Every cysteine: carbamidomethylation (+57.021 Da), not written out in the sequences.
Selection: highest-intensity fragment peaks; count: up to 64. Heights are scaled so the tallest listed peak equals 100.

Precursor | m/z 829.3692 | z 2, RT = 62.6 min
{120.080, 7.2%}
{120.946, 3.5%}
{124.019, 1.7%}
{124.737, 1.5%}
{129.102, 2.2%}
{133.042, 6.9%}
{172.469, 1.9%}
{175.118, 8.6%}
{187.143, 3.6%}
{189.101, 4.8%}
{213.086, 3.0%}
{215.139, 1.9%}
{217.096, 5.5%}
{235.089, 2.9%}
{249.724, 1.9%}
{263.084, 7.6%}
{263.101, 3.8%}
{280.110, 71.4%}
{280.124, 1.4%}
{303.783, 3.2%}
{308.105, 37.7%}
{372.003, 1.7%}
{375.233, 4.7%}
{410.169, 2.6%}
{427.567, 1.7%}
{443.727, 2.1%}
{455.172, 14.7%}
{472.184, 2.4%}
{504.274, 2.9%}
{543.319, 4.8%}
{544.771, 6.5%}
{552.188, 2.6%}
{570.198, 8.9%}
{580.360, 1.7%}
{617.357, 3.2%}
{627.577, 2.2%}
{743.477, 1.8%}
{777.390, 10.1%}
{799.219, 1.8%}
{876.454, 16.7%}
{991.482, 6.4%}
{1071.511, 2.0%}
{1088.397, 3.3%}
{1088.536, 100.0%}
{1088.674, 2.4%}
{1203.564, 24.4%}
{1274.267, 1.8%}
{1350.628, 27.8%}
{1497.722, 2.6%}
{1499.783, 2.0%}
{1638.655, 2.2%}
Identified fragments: Imm-F (120.080) | a(1) (133.042) | y(1) (175.118) | internal-DP (213.086) | internal-FD (263.101) | a(2) (280.110) | b(2) (308.105) | y(3) (375.233) | internal-FFD (410.169) | b(3) (455.172) | internal-PDVC (472.184) | y(4) (504.274) | y(9)++ (544.771) | b(4)-H2O (552.188) | b(4) (570.198) | y(5) (617.357) | y(6) (777.390) | y(7) (876.454) | y(8) (991.482) | y(9)-NH3 (1071.511) | y(9) (1088.536) | y(10) (1203.564) | y(11) (1350.628)
Possible identities:
1. CFFDPDVCIETVR - 99%
Elemental formula: C72H108N18O23S2
Bonds covered: 10 of 12
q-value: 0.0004
Measured neutral mass: 1656.724 Da
Termini: one end was not made by the enzyme

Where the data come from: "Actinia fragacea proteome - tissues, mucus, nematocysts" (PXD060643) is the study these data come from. The sample derives from Actinia fragacea. Recorded for this sample: extract: SDT buffer protein extract, trypsin digest. The digest was prepared with trypsin. Acquired on Q Exactive HF with HCD.